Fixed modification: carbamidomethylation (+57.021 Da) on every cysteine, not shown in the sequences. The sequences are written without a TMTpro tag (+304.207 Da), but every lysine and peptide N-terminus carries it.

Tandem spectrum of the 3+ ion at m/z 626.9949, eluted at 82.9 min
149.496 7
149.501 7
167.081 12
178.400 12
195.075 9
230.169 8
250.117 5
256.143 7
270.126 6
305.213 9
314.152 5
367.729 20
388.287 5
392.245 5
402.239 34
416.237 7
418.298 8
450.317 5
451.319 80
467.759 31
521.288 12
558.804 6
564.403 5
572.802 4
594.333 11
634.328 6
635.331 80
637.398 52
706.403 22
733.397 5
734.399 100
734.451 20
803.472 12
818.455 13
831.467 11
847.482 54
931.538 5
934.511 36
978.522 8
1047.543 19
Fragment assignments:
734.399	b4
451.319	y1
635.331	b3
847.482	b5
637.398	y2
934.511	y5-H3PO4
402.239	y4-H3PO4++
467.759	y5-H3PO4++
706.403	a4
734.451	y3
367.729	y3++
1047.543	b7-H3PO4
803.472	y4-H3PO4
521.288	b2
594.333	precursor-H3PO4+++
305.213	tag ion
978.522	b6
392.245	b1
Interpretation: SENVLMS[Phospho]PWK (high)
Chemical formula: C69[13C]14H134N15[15N]4O25PS | Calculated mass: 1877.9608 Da | Precursor mass error: +1.1 ppm | Bond coverage: 9 of 9 | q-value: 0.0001 | From protein: Protein TASOR 2 (TASOR2, Q5VWN6) | Neutral mass: 1877.963 Da

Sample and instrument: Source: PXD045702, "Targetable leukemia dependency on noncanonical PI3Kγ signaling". The sample is from Homo sapiens. The study examines the dependency of acute leukemia cells on noncanonical PI3Kγ signaling, including PAK1 as a substrate, and the effects of the PI3Kγ inhibitor eganelisib. These runs are two injections of one TMTpro-18plex multiplexed phosphopeptide-enriched sample, so the conditions are mixed within each run. Experimental condition: extract: phosphopeptide enrichment (Fe-NTA). Proteins were digested with trypsin. The mass spectrometer used was Orbitrap Fusion Lumos, with HCD as the fragmentation method.